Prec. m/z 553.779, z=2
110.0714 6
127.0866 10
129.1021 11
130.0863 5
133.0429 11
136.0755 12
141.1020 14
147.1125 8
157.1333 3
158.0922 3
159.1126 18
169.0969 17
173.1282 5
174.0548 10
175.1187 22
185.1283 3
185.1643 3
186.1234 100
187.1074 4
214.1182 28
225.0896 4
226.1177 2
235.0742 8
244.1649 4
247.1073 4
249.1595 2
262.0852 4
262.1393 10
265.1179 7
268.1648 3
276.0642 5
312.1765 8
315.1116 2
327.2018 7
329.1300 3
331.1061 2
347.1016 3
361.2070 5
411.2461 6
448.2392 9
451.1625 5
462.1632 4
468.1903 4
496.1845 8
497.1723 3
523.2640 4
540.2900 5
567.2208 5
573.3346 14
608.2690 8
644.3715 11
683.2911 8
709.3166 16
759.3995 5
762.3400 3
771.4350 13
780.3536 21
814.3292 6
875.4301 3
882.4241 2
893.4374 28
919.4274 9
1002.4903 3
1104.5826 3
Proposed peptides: {"NVLATC[Carbamidomethyl]SVDK": 0.99}
Modified residues: carbamidomethylation on C6
Theoretical neutral mass: 1105.5438 Da
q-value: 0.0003
Species: Spodoptera frugiperda
Precursor neutral mass: 1105.543 Da
Marked peaks: y1-H2O at 129.1021, y1-NH3 at 130.0863, immonium C(cam) at 133.0429, y1 at 147.1125, internal LA-CO at 157.1333, internal SV-CO at 159.1126, internal SV-H2O at 169.0969, internal LA at 185.1283, a2 at 186.1234, internal SV at 187.1074, b2 at 214.1182, internal TC[Carbamidomethyl] at 262.0852, y2 at 262.1393, b3 at 327.2018, y3 at 361.2070, y4 at 448.2392, internal C[Carbamidomethyl]SVD at 462.1632, y5 at 608.2690, y6 at 709.3166, y7-H2O at 762.3400, y7 at 780.3536, y8-H2O at 875.4301, y8 at 893.4374

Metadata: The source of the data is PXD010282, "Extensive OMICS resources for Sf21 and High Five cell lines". Species listed for the study: Spodoptera frugiperda and Trichoplusia ni. The sample: strain: Sf21; material: cells; extract: tryptic peptides, high pH reversed-phase prefractionated; method: MaxQuant Andromeda peak list, HCD FTMS. The proteins underwent trypsin digestion. Processing: isotope clusters collapsed and converted to charge 1; other peaks left as measured.